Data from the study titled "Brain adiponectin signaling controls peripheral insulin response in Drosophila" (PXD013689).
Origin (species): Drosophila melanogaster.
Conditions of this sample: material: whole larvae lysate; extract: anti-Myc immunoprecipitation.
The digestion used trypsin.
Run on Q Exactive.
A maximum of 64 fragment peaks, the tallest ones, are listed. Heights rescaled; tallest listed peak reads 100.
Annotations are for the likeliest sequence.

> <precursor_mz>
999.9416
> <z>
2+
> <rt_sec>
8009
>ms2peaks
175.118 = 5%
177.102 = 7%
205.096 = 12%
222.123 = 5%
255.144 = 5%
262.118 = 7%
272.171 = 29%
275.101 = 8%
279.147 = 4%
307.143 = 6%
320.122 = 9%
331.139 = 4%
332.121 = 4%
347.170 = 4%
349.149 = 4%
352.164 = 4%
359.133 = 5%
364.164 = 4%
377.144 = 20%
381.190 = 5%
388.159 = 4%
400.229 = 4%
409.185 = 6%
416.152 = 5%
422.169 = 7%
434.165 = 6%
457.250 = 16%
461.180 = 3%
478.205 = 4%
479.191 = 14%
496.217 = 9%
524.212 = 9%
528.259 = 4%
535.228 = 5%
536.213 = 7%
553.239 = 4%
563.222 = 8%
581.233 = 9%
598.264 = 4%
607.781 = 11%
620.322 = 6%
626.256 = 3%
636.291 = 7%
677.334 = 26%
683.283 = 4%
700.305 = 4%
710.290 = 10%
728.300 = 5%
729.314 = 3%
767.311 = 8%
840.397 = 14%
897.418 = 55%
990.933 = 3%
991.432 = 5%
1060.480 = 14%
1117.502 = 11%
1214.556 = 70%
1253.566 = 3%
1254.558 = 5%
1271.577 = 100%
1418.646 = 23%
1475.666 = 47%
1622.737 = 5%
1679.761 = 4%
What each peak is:
- 175.12: y1
- 272.17: y2
- 400.23: y3
- 457.25: y4
- 677.33: y6
- 840.40: y7
- 897.42: y8
- 1060.48: y9
- 1117.50: y10
- 1214.56: y11
- 607.78: y11²⁺
- 1271.58: y12
- 636.29: y12²⁺
- 1418.65: y13
- 1475.67: y14
- 1622.74: y15
- 1679.76: y16
- 320.12: b3
- 377.14: b4
- 524.21: b5
- 581.23: b6
- 728.30: b7
- 255.14: y2-NH3
- 1254.56: y12-NH3
- 359.13: b4-H2O
- 563.22: b6-H2O
- 710.29: b7-H2O
- 767.31: b8-H2O
- 349.15: a4
- 496.22: a5
- 553.24: a6
- 700.31: a7
- 990.93: prec-H2O²⁺
- 991.43: prec-NH3²⁺
- 177.10: int FG-CO
- 205.10: int FG
- 262.12: int GFG
- 352.16: int FGF
- 409.19: int FGFG
Hits:
1) GDFGFGFGPGYGYGYGQPR, almost certain
Mods: none; Theoretical neutral mass: 1997.8697 Da; Backbone bonds with an ion: 15 of 18; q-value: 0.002; From protein: CG15784 (CG15784, F6J3G4); Residues: 170-188; Organism: Drosophila melanogaster; Stretches of unproven order: G1-F3, G14-Y15